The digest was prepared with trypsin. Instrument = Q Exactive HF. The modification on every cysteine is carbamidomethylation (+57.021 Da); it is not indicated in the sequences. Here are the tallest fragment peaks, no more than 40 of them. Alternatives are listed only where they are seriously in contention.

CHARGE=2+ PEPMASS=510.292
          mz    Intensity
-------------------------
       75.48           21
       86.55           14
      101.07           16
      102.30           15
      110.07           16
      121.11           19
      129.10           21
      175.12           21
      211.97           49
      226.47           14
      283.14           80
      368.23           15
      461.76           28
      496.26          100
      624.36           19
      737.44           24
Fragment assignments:
- 175.12: y1 +R
- 496.26: y4 +PHS
- 624.36: y5 +K
- 737.44: y6 +I
- 461.76: y8++ +GQ
- 283.14: b3 +PGQ
- 101.07: imm(Q)
- 110.07: imm(H)
Top candidate: PGQIKPHSR
Confidence: 0.99
Alternative assignments: none found
Elemental formula: C44H74N16O12; Monoisotopic mass: 1018.5672 Da; Explained intensity: 64%; Bond coverage: 5 of 8; Order taken from the database: G2-Q3, P6-S8